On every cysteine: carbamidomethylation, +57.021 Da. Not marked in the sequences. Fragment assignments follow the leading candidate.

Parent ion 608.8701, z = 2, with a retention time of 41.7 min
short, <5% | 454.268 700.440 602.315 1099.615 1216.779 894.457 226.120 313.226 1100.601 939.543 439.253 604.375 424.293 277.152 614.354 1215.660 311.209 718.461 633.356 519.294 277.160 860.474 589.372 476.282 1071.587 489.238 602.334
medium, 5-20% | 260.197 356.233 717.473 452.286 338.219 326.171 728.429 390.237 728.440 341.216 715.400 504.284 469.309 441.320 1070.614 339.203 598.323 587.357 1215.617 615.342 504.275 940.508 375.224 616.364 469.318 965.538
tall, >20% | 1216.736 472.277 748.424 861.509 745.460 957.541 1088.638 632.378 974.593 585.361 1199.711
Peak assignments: y2 +IK 260.197 | y3 +N(deam) 375.224 | y4 +P 472.277 | y5 +I 585.361 | y6 +Y 748.424 | y7 +L 861.509 | y8 +I 974.593 | y9 +N 1088.638 | b3 +KNI 356.233 | b4 +L 469.318 | b5 +Y 632.378 | b6 +I 745.460 | b8 +PN(deam) 957.541 | y4-H2O 454.268 | b2-NH3 226.120 | b3-H2O 338.219 | b3-NH3 339.203 | b4-NH3 452.286 | b6-NH3 728.429 | b8-NH3 940.508 | a4 441.320 | prec 1216.736 | internal LY 277.152 | internal IPN(deam) 326.171 | internal NIL 341.216 | internal ILY 390.237 | internal IPN(deam)I 439.253 | internal YIPN(deam) 489.238 | internal NILY 504.284
Peptide candidates:
  KNILYIPN(deam)IK [0.99]
Error: +2.4 ppm | Bonds covered: 8 of 9 | Neutral mass: 1215.726 Da | Residues the ladder does not order: I9-K10

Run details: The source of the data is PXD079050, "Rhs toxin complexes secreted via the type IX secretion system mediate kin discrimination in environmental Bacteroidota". The material is from Chryseobacterium nematophagum. Sample details: material: culture supernatant (secreted proteins); genotype: wild type; time: overnight culture; extract: TCA precipitation. Enzyme: trypsin. Tandem mass spectra were obtained on timsTOF HT.